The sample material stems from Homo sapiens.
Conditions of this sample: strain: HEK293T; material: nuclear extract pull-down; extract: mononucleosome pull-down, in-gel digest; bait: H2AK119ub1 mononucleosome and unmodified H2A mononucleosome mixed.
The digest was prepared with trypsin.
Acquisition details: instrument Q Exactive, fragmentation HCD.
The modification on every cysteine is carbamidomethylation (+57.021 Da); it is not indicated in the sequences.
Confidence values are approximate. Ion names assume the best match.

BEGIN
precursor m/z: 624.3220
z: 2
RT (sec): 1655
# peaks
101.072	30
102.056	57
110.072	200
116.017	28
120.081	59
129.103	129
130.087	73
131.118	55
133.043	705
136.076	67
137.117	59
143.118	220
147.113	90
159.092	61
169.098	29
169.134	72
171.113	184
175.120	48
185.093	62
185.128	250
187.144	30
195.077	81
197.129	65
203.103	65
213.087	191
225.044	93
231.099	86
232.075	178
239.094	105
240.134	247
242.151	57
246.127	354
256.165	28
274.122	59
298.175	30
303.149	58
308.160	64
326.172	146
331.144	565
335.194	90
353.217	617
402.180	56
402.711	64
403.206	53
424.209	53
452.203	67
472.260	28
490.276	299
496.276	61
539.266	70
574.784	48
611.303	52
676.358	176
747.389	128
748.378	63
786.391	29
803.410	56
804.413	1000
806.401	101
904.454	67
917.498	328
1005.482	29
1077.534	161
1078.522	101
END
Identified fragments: 185.128 is y1 | 256.165 is y2 | 353.217 is y3 | 490.276 is y4 | 676.358 is y5 | 747.389 is y6 | 804.413 is y7 | 402.711 is y7++ | 917.498 is y8 | 1077.534 is y9 | 539.266 is y9++ | 574.784 is y10++ | 171.113 is b2 | 331.144 is b3 | 143.118 is a2 | 303.149 is a3 | 169.098 is PA internal | 232.075 is AC internal | 242.151 is IGA internal | 246.127 is CI-CO internal | 274.122 is CI internal | 402.180 is ACIG internal | 452.203 is GAWH internal | 110.072 is H immonium | 133.043 is C(cam) immonium | 159.092 is W immonium
Likeliest peptide: VACIGAWHPAR(+10)
Assignment confidence: firm
Modifications: a heavy SILAC label on R11
Theoretical neutral mass: 1246.6269 Da
Precursor mass error: +2.1 ppm
Matched intensity: 68%
Backbone bonds with an ion: 10 of 10
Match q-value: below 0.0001
Measured neutral mass: 1246.629 Da
Order not shown by the fragments: none